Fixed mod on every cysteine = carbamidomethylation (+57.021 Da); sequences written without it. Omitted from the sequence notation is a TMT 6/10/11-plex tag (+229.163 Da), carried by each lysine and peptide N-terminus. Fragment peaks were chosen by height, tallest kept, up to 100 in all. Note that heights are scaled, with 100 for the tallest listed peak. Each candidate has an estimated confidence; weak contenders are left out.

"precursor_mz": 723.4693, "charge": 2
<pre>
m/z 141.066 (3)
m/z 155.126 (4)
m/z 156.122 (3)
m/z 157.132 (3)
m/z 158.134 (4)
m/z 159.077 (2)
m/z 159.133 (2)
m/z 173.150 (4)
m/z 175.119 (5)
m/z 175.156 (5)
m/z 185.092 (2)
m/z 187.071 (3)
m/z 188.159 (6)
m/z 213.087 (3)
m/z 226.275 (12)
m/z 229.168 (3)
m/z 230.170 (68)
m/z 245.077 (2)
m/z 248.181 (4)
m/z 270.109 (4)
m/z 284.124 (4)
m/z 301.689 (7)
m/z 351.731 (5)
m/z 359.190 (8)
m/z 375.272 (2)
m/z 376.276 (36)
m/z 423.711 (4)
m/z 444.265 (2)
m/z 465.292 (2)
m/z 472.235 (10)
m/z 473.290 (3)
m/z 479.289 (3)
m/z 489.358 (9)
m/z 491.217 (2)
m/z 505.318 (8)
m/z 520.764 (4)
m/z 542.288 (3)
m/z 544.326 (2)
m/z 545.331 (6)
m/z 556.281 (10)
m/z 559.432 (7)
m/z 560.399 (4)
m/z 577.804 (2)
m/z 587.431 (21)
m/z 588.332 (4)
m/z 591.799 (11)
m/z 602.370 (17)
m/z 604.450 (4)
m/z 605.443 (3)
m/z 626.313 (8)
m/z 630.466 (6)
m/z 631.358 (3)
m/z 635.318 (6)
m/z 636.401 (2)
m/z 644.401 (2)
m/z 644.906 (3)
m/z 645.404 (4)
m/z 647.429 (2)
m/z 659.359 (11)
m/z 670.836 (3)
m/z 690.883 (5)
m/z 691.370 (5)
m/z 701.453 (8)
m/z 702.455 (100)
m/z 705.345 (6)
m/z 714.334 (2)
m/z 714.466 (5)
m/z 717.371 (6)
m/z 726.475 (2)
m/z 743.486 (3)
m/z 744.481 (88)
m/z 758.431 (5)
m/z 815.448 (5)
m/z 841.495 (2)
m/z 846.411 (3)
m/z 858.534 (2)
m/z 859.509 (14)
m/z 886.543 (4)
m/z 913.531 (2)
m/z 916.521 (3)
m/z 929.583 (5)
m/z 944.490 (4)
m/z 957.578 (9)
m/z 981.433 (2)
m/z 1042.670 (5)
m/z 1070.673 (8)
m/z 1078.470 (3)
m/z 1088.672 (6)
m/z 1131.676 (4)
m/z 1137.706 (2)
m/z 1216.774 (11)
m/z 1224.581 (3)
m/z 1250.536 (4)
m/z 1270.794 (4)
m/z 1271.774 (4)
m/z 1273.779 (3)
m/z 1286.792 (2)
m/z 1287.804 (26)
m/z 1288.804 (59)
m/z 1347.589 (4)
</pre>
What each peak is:
  376.28 y1
  489.36 y2
  560.40 y3
  647.43 y4
  744.48 y5
  859.51 y6
  587.43 b1
  702.46 b2
  886.54 b4
  957.58 b5
  479.29 b5²⁺
  1070.67 b6
  726.48 y5-H2O
  841.50 y6-H2O
  559.43 a1
  929.58 a5
  1042.67 a6
  714.47 precursor-H2O²⁺
  230.17 tag ion
Match: KDPSALK - 99%
Formula: C57[13C]12H119N12[15N]3O17 | Calculated monoisotopic mass: 1444.9222 Da | Error: +1.3 ppm | Backbone bonds with an ion: 6 of 6 | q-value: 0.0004 | Species: Homo sapiens | Measured neutral mass: 1444.924 Da | Stretches of unproven order: none

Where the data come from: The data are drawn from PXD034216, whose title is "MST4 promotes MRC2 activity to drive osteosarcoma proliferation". The sample is from Homo sapiens. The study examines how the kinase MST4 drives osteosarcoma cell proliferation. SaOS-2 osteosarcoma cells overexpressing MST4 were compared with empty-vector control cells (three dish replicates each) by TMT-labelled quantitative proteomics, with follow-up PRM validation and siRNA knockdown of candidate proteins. Cleavage enzyme: trypsin. The spectra come from Orbitrap Fusion, and fragmentation was by HCD.